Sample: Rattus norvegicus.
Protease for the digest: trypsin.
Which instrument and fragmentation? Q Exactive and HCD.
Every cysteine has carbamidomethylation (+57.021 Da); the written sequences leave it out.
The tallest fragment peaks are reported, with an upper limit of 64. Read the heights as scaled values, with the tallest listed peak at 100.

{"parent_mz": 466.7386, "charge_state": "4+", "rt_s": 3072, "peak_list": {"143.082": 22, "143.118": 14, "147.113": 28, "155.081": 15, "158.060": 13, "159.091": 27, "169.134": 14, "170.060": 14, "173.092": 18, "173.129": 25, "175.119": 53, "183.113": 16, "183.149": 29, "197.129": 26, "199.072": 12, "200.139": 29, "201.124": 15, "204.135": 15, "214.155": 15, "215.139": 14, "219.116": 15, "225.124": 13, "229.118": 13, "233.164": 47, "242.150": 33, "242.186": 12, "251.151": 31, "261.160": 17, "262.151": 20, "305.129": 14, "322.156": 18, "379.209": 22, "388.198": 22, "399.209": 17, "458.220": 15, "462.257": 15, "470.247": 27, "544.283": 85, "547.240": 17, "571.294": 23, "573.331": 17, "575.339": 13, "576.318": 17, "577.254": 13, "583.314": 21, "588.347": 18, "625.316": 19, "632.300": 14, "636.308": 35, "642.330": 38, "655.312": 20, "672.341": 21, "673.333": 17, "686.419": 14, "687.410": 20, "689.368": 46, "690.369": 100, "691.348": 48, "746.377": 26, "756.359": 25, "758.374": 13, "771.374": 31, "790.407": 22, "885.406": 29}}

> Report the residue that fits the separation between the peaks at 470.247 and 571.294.
The step is 101.047; threonine (T) has residue mass 101.048 and matches it.

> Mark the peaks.
y1 175.119, y6 642.330, y7 771.374, b2 251.151, y4 470.247, y5 571.294, b3 379.209, y2 262.151, y3 399.209, y13 3+ 458.220

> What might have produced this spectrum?
LHQLSGSEQLEATAHSR (prob. 99%)

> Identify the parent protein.
C-Jun-amino-terminal kinase-interacting protein 4 (Spag9, A0A0G2K6E8), residues 179 to 195.